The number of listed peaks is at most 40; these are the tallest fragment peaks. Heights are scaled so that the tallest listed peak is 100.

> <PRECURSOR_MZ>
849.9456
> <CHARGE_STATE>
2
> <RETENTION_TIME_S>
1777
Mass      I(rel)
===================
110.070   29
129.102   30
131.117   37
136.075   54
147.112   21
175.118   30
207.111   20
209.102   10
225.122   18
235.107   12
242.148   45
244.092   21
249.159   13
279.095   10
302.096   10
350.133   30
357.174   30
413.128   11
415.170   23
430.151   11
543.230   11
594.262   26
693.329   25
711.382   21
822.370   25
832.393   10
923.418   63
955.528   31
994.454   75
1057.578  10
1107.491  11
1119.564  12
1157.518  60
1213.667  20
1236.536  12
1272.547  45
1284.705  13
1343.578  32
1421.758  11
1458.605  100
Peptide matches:
1. YNHAGVEGLQAEALVK | probable
Mods: none
Chemical formula: C75H119N21O24
Monoisotopic mass: 1697.8737 Da
Explained intensity: 28%
Backbone bonds with an ion: 6 of 15
Measured neutral mass: 1697.877 Da
Termini: one end was not made by the enzyme
Order not fixed by the main ion series: Y1-N2, E7-V15
Peak annotations: y(1) at 147.112 | y(10) at 1057.578 | y(12) at 1213.667 | y(13) at 1284.705 | y(14) at 1421.758 | y(14)²⁺ at 711.382 | b(3) at 415.170 | b(5) at 543.230 | y(1)-H2O at 129.102 | b(9)-H2O at 923.418 | imm. H at 110.070 | imm. Y at 136.075

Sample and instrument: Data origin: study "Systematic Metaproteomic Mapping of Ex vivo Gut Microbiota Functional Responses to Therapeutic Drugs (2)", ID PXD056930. Conditions of this sample: organism: human gut metagenome; material: feces (ex vivo cultured gut microbiota). The protease used was trypsin. Run on Orbitrap Exploris 480, fragmented with HCD.